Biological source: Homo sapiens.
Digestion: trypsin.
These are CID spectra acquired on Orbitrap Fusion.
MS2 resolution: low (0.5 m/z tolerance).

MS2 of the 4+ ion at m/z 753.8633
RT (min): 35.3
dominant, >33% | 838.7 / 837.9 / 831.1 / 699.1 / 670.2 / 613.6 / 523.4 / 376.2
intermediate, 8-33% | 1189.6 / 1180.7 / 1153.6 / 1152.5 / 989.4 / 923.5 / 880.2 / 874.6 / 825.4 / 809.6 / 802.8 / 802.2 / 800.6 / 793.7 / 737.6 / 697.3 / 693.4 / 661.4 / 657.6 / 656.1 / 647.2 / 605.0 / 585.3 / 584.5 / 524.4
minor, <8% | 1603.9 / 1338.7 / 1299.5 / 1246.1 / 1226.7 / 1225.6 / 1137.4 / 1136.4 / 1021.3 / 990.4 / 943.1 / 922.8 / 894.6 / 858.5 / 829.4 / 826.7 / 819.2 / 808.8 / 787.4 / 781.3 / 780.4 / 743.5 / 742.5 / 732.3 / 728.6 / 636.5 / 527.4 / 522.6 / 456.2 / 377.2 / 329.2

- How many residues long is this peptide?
  Length: 23 residues.

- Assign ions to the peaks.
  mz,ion
376.2,y1 +K[+229.1629]
523.4,y2 +F
636.5,y3 +L
693.4,y4 +G
780.4,y5 +S
1299.5,y9
699.1,y10^2+ +P
837.9,y12^2+ +YD
894.6,y13^2+ +L
922.8,y14^2+ +G
456.2,b2 +[+229.1629]-PE
584.5,b4 +GA
697.3,b5 +L
825.4,b6 +Q
1225.6,b10
613.6,b10^2+
1338.7,b11 +L
670.2,b11^2+
808.8,b13^2+ +YD
742.5,b12-H2O^2+
377.2,y1 isotope
524.4,y2 isotope
1226.7,b10 isotope

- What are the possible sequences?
  [+229.1629]-PEGALQNNDGLYDPDC[+57.0215]DESGLFK[+229.1629] (prob. 99%)

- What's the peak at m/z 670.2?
  Ion: b11^2+. m/z: 670.2. Corresponds to the first 11 residues (PEGALQNNDGL), charge 2+.

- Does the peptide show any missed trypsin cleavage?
  Zero missed sites.

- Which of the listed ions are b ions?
  b2, b4, b5, b6, b10, b11 and b13.

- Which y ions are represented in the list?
  y1, y2, y3, y4, y5, y9, y10, y12, y13 and y14.